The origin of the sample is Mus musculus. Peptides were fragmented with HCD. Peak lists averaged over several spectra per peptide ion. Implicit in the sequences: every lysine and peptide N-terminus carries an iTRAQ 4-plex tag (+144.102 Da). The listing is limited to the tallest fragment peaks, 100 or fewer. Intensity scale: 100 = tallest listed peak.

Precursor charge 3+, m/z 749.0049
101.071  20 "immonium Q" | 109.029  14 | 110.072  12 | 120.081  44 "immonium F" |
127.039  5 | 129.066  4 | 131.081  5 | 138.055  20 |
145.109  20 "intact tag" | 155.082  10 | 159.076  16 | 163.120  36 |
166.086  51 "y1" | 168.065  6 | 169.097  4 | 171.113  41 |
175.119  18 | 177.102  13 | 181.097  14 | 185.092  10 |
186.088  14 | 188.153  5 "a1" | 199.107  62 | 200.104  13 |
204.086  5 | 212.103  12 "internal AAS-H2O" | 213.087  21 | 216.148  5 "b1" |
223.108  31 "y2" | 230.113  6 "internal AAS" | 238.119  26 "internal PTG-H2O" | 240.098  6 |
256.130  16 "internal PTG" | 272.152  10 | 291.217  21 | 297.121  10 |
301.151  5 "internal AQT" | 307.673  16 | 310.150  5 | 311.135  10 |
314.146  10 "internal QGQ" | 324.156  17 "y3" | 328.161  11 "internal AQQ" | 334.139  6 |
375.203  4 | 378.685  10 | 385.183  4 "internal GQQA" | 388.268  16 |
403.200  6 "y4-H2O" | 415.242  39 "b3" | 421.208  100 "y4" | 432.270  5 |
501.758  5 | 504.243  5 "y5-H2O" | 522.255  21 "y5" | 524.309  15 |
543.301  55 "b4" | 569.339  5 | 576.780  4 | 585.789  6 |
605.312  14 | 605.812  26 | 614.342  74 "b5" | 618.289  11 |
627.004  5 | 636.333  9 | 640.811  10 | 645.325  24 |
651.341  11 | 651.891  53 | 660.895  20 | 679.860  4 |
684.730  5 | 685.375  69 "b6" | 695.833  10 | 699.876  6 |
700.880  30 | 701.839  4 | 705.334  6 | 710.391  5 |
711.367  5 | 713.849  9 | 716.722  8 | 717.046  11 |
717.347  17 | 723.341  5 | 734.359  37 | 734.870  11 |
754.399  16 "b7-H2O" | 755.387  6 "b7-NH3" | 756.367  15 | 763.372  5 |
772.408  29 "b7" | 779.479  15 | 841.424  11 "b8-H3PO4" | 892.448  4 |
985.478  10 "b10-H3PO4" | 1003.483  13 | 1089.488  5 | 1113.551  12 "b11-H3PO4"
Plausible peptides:
1. AAQQAASS(ph)SGQGQQAQTPTGF (confidence 45%)
2. AAQQAASSS(ph)GQGQQAQTPTGF (confidence 45%)